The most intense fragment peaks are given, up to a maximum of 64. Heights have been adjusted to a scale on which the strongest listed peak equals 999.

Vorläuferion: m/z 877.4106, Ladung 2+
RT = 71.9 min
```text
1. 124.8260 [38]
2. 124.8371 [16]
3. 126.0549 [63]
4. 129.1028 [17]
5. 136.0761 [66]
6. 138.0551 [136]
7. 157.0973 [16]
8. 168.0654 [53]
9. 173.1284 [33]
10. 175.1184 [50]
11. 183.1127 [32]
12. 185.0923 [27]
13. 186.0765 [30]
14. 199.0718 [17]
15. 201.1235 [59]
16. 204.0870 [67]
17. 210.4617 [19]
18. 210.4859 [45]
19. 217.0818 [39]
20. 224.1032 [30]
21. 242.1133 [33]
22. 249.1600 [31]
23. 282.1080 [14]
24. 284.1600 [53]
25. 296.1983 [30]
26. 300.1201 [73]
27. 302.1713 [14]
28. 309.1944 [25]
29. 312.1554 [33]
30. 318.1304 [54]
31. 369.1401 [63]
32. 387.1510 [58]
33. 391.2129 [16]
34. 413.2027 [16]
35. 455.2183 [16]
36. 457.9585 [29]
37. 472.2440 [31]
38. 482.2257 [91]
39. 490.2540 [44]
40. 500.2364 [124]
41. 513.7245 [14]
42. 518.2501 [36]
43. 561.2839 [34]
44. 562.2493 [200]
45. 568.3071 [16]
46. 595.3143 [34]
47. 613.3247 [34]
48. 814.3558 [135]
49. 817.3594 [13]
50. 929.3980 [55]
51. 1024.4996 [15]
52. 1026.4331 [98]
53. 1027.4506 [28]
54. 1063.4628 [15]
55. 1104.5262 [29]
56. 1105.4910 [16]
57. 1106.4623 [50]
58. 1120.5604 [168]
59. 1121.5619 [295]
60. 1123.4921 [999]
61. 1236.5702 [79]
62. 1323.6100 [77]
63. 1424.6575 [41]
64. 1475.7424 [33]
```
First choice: ISETSLPPDMYECLR
Confidence: 99%
Chemical formula: C75H120N18O26S2; Calculated mass: 1752.8063 Da; Error: +0.2 ppm; Matched intensity: 59%; Organism: Homo sapiens; Order taken from the database: I1-S2, M10-E12, C13-L14
Peak assignments:
```text
1. 124.8260 [38] none
2. 124.8371 [16] none
3. 126.0549 [63] none
4. 129.1028 [17] none
5. 136.0761 [66] Y immonium
6. 138.0551 [136] none
7. 157.0973 [16] none
8. 168.0654 [53] none
9. 173.1284 [33] a2
10. 175.1184 [50] y1
11. 183.1127 [32] b2-H2O
12. 185.0923 [27] none
13. 186.0765 [30] none
14. 199.0718 [17] internal SE-H2O
15. 201.1235 [59] b2
16. 204.0870 [67] none
17. 210.4617 [19] none
18. 210.4859 [45] none
19. 217.0818 [39] internal SE
20. 224.1032 [30] none
21. 242.1133 [33] none
22. 249.1600 [31] none
23. 282.1080 [14] none
24. 284.1600 [53] none
25. 296.1983 [30] none
26. 300.1201 [73] internal SET-H2O
27. 302.1713 [14] a3
28. 309.1944 [25] none
29. 312.1554 [33] b3-H2O
30. 318.1304 [54] internal SET
31. 369.1401 [63] none
32. 387.1510 [58] none
33. 391.2129 [16] y3
34. 413.2027 [16] b4-H2O
35. 455.2183 [16] none
36. 457.9585 [29] none
37. 472.2440 [31] none
38. 482.2257 [91] none
39. 490.2540 [44] a5
40. 500.2364 [124] b5-H2O
41. 513.7245 [14] y8²⁺
42. 518.2501 [36] b5
43. 561.2839 [34] none
44. 562.2493 [200] y9²⁺
45. 568.3071 [16] none
46. 595.3143 [34] none
47. 613.3247 [34] b6-H2O
48. 814.3558 [135] y6
49. 817.3594 [13] none
50. 929.3980 [55] y7
51. 1024.4996 [15] none
52. 1026.4331 [98] y8
53. 1027.4506 [28] none
54. 1063.4628 [15] none
55. 1104.5262 [29] none
56. 1105.4910 [16] y9-H2O
57. 1106.4623 [50] y9-NH3
58. 1120.5604 [168] none
59. 1121.5619 [295] none
60. 1123.4921 [999] y9
61. 1236.5702 [79] y10
62. 1323.6100 [77] y11
63. 1424.6575 [41] y12
64. 1475.7424 [33] none
```

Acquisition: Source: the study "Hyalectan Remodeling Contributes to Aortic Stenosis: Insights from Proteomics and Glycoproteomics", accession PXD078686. The sample derives from Homo sapiens. Experimental condition: material: aortic valve leaflet; extract: 4 M guanidine hydrochloride extract (core matrisome), deglycosylated. Proteins were digested with trypsin. Data were collected with HCD fragmentation on Q Exactive HF.